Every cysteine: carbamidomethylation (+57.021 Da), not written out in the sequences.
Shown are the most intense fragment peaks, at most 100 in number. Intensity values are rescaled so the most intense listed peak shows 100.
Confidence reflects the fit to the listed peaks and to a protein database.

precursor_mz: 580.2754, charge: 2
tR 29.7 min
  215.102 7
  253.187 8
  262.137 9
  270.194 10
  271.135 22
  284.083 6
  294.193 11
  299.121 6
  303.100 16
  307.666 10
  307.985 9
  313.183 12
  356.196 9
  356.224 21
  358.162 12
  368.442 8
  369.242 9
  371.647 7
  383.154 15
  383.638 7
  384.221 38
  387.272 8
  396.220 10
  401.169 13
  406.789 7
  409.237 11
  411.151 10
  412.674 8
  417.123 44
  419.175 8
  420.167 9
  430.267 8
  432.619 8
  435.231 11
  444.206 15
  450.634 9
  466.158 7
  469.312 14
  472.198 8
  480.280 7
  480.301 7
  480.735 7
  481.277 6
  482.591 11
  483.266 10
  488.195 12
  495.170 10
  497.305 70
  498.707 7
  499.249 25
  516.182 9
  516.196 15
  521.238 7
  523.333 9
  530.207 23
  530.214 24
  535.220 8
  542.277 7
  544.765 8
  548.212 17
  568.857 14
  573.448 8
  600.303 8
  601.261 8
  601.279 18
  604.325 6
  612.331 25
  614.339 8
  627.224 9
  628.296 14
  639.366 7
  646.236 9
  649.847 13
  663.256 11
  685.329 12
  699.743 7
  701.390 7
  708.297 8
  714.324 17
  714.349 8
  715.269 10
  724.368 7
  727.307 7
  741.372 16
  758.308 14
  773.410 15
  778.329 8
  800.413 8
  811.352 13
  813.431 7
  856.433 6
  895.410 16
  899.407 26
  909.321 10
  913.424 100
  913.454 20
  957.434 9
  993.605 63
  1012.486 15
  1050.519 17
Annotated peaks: [(271.135, "b3"), (313.183, "int QAL"), (356.224, "a4"), (384.221, "b4"), (417.123, "int DEGD"), (419.175, "y4"), (469.312, "a5"), (480.280, "b5-NH3"), (497.305, "b5"), (530.207, "y5-H2O"), (548.212, "y5"), (612.331, "b6"), (741.372, "b7"), (758.308, "y7-H2O"), (895.410, "b9-H2O"), (913.424, "b9"), (1012.486, "b10")]
Possible sequences: {"AQALLDEGDVE": "very high, 99%"}
Chemical formula: C48H78N12O21 | Error: -3.6 ppm | Explained intensity: 34% | Cleavages seen: 7 of 10 | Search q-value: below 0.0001 | Protein's organism: Caulobacter vibrioides | Observed mass: 1158.536 Da | Termini: one end was not made by the enzyme

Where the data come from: organism=Caulobacter vibrioides NA1000. Sample details: strain: NA1000; medium: PYE. Enzyme: trypsin. Spectrometer: timsTOF Pro.